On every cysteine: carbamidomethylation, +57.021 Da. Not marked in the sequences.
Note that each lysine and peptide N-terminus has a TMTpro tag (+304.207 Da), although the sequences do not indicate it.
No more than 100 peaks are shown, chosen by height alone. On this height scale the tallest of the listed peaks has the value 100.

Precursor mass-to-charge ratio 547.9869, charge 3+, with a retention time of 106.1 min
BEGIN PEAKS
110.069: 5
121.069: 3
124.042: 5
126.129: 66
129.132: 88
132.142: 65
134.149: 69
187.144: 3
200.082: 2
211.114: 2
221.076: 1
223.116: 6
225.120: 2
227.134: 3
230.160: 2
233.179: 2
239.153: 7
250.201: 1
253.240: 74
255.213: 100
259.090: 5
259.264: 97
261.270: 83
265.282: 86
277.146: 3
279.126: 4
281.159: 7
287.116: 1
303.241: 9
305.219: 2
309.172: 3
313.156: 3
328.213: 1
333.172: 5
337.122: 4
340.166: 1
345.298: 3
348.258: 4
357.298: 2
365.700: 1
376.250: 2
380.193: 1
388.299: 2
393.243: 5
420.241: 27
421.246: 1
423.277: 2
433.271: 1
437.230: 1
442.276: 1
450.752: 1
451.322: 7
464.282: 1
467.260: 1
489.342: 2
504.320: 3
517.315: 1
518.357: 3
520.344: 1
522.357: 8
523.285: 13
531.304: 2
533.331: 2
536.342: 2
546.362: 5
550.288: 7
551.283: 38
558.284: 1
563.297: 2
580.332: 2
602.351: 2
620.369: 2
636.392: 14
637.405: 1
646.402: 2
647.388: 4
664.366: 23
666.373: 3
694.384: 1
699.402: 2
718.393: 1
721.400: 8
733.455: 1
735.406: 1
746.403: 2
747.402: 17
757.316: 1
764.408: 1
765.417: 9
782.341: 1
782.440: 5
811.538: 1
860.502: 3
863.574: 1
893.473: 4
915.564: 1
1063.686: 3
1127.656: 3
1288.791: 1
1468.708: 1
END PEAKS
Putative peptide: DMLTQLNAK
Chance of being right: 99%
Modified residues: only the fixed ones
Chemical formula: C59[13C]14H126N14[15N]4O21S
Calculated mass: 1640.9417 Da
Matched intensity: 40%
Bond coverage: 7 of 8
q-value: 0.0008
Residues whose order the peaks leave open: L6-N7
Fragment assignments:
ion	m/z
reporter	126.13
reporter	129.13
reporter	132.14
reporter	134.15
b1	420.24
b1 isotope	421.25
y1	451.32
y2	522.36
a2	523.29
b2	551.28
b3	664.37
b4-18	747.40
b4	765.42
b5	893.47

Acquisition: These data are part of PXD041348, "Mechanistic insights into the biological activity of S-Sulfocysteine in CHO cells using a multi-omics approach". The sample is from Cricetulus griseus. Conditions of this sample: run type: fraction series; strain: CHO-K1 GS; material: cells; extract: tryptic peptides, high pH reversed-phase fraction; fraction: fraction 3. Proteolysis was carried out with trypsin. Source instrument: timsTOF Pro.